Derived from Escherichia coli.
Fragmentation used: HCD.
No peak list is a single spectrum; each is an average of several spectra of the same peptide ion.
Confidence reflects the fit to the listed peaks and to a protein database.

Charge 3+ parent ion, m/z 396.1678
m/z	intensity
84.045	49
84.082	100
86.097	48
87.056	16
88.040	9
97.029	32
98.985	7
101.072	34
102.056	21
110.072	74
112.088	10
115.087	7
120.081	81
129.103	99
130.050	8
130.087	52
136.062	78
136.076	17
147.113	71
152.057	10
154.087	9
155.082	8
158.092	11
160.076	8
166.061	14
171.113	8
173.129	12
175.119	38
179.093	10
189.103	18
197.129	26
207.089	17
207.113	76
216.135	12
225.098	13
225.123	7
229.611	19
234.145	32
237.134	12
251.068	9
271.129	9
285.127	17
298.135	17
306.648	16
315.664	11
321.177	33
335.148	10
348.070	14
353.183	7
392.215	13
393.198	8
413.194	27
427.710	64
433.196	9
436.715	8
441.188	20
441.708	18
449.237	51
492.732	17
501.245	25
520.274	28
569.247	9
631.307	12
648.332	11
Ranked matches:
1. SFSH[Phospho]QAGASSK | very high, 99%
Chemical formula: C46H72N15O20P; Share of listed intensity explained: 52%; Backbone bonds with an ion: 7 of 10; Source protein: Small ribosomal subunit protein uS7 (rpsG, P02359); Residues: 161-171
Fragment matches: 84.045 Q-NH3 immonium; 84.082 K-NH3 immonium; 101.072 Q immonium; 110.072 H immonium; 120.081 F immonium; 129.103 y1-H2O; 130.087 y1-NH3; 147.113 y1; 207.113 a2; 216.135 y2-H2O; 225.123 y5^2+; 234.145 y2; 315.664 y7-H2O^2+; 321.177 y3; 392.215 y4; 449.237 y5; 520.274 y6; 631.307 y7-NH3; 648.332 y7